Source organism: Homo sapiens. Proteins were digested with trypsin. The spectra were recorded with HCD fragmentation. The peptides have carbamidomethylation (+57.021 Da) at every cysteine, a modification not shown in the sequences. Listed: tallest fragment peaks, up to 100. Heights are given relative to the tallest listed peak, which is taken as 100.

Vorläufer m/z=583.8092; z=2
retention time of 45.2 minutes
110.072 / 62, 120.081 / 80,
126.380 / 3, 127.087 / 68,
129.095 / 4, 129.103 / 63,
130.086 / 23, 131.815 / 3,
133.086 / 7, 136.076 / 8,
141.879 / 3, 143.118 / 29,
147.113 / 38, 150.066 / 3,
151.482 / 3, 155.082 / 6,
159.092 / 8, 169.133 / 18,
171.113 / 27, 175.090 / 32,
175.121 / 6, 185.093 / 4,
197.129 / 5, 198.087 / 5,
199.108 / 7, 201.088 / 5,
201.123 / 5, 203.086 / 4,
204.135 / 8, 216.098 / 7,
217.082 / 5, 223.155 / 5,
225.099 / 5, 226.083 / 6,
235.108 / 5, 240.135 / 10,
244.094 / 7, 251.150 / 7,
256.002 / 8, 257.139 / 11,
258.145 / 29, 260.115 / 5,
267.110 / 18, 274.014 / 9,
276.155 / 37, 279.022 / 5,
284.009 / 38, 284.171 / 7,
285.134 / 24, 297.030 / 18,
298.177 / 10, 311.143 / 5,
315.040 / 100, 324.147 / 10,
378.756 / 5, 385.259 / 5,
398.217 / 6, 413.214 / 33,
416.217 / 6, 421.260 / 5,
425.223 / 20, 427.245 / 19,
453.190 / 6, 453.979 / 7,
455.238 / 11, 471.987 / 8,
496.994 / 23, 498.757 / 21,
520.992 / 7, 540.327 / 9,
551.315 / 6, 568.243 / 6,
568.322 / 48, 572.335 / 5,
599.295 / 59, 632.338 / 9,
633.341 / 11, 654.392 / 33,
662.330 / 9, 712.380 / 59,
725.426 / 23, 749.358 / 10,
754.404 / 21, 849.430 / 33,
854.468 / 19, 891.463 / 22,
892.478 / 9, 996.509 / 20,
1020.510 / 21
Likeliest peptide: GLFHLWHEK
Confidence in the match: firm, 99%
Theoretical neutral mass: 1165.6033 Da | Backbone bonds with an ion: 7 of 8 | Measured neutral mass: 1165.604 Da
Fragment ions: immonium H = 110.07, immonium F = 120.08, y1-18 = 129.10, y1-17 = 130.09, a2 = 143.12, y1 = 147.11, immonium W = 159.09, b2 = 171.11, int HL-28 = 223.16, int HL = 251.15, int FH-28 = 257.14, y2-18 = 258.15, int HE = 267.11, y2 = 276.16, int FH = 285.13, int WH = 324.15, int LFH = 398.22, y3 = 413.21, y6-18^2 = 416.22, y6^2 = 425.22, a4 = 427.25, int WHE = 453.19, b4 = 455.24, y7^2 = 498.76, a5 = 540.33, b5 = 568.32, y4 = 599.30, y5 = 712.38, b6 = 754.40, y6 = 849.43, b7 = 891.46, y7 = 996.51, b8 = 1020.51